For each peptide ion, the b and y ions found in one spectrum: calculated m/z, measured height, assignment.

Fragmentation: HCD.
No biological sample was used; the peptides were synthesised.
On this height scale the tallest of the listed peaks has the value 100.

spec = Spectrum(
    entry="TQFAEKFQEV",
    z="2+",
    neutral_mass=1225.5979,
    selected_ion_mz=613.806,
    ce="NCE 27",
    peak_list=[(230.114, 100, "b2"), (997.499, 95, "y8"), (850.430, 34, "y7"), (980.484, 23, "b8"), (377.182, 16, "b3"), (779.393, 16, "y6"), (650.351, 12, "y5"), (1109.526, 7, "b9"), (118.086, 6, "y1"), (247.129, 6, "y2"), (555.267, 6, "b9++"), (577.262, 6, "b5"), (852.425, 6, "b7"), (448.219, 5, "b4"), (490.745, 4, "b8++"), (375.187, 3, "y3"), (522.256, 3, "y4"), (705.357, 3, "b6"), (563.282, 2, "y9++"), (499.253, 1, "y8++")]
)

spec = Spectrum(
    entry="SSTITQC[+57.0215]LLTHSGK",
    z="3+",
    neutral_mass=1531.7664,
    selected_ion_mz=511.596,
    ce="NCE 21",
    peak_list=[(679.858, 100, "y12++"), (572.793, 53, "y10++"), (629.335, 35, "y11++"), (175.071, 20, "b2"), (723.375, 14, "y13++"), (522.269, 6, "y9++"), (529.273, 4, "y5"), (642.357, 4, "y6"), (276.119, 3, "b3"), (458.239, 3, "y8++"), (915.472, 3, "y8"), (389.203, 2, "b4"), (755.441, 2, "y7"), (291.166, 1, "y3"), (1144.578, 1, "y10")]
)

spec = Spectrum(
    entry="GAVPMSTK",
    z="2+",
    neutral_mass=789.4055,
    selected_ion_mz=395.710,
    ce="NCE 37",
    peak_list=[(335.193, 100, "y3"), (563.286, 89, "y5"), (466.233, 53, "y4"), (147.113, 45, "y1"), (282.147, 44, "y5++"), (248.160, 39, "y2"), (129.066, 27, "b2"), (228.134, 6, "b3"), (662.354, 4, "y6")]
)

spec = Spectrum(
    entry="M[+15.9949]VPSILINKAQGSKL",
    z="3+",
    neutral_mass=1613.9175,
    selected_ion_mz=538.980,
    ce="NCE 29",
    peak_list=[(684.914, 100, "y13++"), (247.111, 20, "b2"), (845.484, 9, "y8"), (958.568, 9, "y9"), (636.388, 7, "y12++"), (592.872, 6, "y11++"), (1071.652, 6, "y10"), (536.330, 5, "y10++"), (603.346, 5, "y6"), (404.250, 4, "y4"), (260.197, 3, "y2"), (731.441, 3, "y7"), (132.102, 2, "y1"), (479.788, 2, "y9++"), (532.309, 2, "y5"), (734.448, 1, "y14++"), (1184.736, 1, "y11")]
)

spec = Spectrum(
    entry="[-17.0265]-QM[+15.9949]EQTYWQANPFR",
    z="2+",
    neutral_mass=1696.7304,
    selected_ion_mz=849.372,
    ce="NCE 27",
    peak_list=[(918.458, 100, "y7"), (419.240, 87, "y3"), (732.379, 59, "y6"), (1081.521, 47, "y8"), (617.224, 46, "b5"), (533.283, 42, "y4"), (604.320, 40, "y5"), (1182.569, 34, "y9"), (259.075, 20, "b2"), (175.119, 17, "y1"), (388.117, 16, "b3"), (516.176, 14, "b4"), (1165.462, 14, "b9"), (780.287, 11, "b6"), (966.366, 11, "b7"), (322.187, 7, "y2")]
)

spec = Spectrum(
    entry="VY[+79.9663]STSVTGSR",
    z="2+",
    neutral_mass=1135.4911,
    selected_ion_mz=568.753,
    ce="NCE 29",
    peak_list=[(794.400, 100, "y8"), (343.105, 65, "b2"), (1037.430, 40, "y9"), (420.220, 34, "y4"), (606.321, 28, "y6"), (707.368, 25, "y7"), (519.289, 15, "y5"), (430.137, 13, "b3"), (319.172, 11, "y3"), (531.185, 5, "b4"), (175.119, 4, "y1"), (262.151, 2, "y2"), (618.217, 2, "b5")]
)

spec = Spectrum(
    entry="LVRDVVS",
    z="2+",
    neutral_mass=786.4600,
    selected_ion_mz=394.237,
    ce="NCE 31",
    peak_list=[(583.356, 100, "b5"), (484.288, 87, "b4"), (106.050, 31, "y1"), (242.648, 21, "b4++"), (682.425, 19, "b6"), (575.315, 8, "y5"), (205.118, 5, "y2"), (369.261, 5, "b3"), (674.383, 5, "y6"), (213.160, 2, "b2"), (292.182, 2, "b5++")]
)

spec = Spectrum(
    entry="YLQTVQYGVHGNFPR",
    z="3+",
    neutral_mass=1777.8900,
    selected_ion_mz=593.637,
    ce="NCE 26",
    peak_list=[(751.879, 100, "y13++"), (687.849, 91, "y12++"), (637.325, 42, "y11++"), (277.155, 35, "b2"), (587.791, 31, "y10++"), (523.762, 24, "y9++"), (727.363, 24, "y6"), (590.305, 20, "y5"), (808.421, 17, "y14++"), (883.453, 17, "y8"), (1046.517, 14, "y9"), (405.213, 12, "b3"), (364.185, 11, "y6++"), (442.230, 10, "y8++"), (533.283, 8, "y4"), (733.388, 8, "b6"), (1174.575, 7, "y10"), (272.172, 6, "y2"), (506.261, 5, "b4"), (826.432, 3, "y7"), (175.119, 2, "y1"), (419.240, 1, "y3")]
)

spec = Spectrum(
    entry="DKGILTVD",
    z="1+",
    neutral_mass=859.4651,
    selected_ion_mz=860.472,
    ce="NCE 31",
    peak_list=[(414.235, 100, "b4"), (527.319, 89, "b5"), (727.435, 68, "b7"), (628.366, 54, "b6"), (301.151, 40, "b3"), (244.129, 23, "b2"), (233.113, 21, "y2"), (447.245, 14, "y4"), (334.161, 11, "y3"), (745.445, 11, "y7")]
)